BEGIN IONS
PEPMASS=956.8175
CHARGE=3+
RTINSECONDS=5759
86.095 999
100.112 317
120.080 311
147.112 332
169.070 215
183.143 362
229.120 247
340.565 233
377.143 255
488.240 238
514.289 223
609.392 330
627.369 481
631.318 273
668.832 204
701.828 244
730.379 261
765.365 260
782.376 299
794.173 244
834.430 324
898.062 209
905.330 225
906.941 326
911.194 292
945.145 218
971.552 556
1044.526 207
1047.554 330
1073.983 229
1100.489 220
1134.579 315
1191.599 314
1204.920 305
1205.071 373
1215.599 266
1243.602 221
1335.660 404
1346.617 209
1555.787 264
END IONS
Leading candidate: LVTEAIC[Carbamidomethyl]SGIFNDLGSGSNVDVC[Carbamidomethyl]VITK
Posterior probability: 0.90
Modified residues: carbamidomethylation on C7 and carbamidomethylation on C23
Formula: C122H202N32O43S2
Backbone bonds with an ion: 10 of 26
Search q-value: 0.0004
Source protein: Proteasome subunit beta (L484_017699, W9SWZ3)
Neutral mass: 2867.431 Da
Residues the ladder does not order: L1-A5, C7-I10, D13-L14, G15-G17, N19-V20, D21-T26
Fragment annotation:
mz,ion
147.112,y1 +K
834.430,y7
1047.554,y9 +NV
1134.579,y10 +S
1335.660,y13 +GSG
782.376,y15²⁺ +DL
514.289,b5
627.369,b6 +I
1044.526,b10
1191.599,b11 +F
631.318,y12-NH3²⁺
1205.071,y23-NH3²⁺
377.143,int. FND
86.095,imm L/I
120.080,imm F

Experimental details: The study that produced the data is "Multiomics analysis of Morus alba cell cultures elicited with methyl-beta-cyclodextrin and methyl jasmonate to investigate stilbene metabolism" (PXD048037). Taxonomy: Morus alba. Experimental condition: material: suspension culture cells; extract: total protein, phenol extraction, tryptic digest. The protein sample was treated with trypsin for digestion. MS instrument: 6550 iFunnel Q-TOF LC/MS | fragmentation: CID.